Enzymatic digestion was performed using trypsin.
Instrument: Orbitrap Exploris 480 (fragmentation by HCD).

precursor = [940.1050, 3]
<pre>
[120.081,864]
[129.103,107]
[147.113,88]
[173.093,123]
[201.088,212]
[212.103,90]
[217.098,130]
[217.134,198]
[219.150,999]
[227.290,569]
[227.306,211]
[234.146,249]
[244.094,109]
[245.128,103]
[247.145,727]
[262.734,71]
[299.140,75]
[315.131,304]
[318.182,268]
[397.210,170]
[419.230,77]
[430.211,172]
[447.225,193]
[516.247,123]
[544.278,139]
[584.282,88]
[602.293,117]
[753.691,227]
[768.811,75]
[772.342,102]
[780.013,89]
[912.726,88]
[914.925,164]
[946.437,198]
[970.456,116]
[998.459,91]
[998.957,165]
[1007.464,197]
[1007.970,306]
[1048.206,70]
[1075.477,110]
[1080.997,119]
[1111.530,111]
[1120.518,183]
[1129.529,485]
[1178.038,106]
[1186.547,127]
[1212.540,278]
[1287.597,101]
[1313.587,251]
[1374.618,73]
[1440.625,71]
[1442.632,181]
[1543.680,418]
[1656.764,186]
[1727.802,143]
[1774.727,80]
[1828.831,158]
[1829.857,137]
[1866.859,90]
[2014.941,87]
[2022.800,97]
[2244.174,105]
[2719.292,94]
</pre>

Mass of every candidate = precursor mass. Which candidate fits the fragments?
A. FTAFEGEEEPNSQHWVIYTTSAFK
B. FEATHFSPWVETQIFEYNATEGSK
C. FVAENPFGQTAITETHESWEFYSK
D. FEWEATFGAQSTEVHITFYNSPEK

Candidate C.

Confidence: 99%
Fragment matches: 147.113 -> y1, 234.146 -> y2, 397.210 -> y3, 544.278 -> y4, 430.211 -> y6^2, 946.437 -> y7, 1075.477 -> y8, 1212.540 -> y9, 1313.587 -> y10, 1442.632 -> y11, 1543.680 -> y12, 772.342 -> y12^2, 1656.764 -> y13, 1727.802 -> y14, 1828.831 -> y15, 914.925 -> y15^2, 1007.464 -> y17^2, 1080.997 -> y18^2, 1129.529 -> y19^2, 1186.547 -> y20^2, 247.145 -> b2, 318.182 -> b3, 447.225 -> b4, 129.103 -> y1-H2O, 970.456 -> y16-NH3^2, 998.459 -> y17-H2O^2, 998.957 -> y17-NH3^2, 1120.518 -> y19-H2O^2, 1178.038 -> y20-NH3^2, 219.150 -> a2, 419.230 -> a4, 173.093 -> int(TA), 201.088 -> int(AE), 212.103 -> int(NP), 217.134 -> int(PF-CO), 244.094 -> int(EN), 245.128 -> int(PF), 315.131 -> int(AEN), 602.293 -> int(PFGQTA), 120.081 -> immonium F, 1007.970 -> y17^2 isotope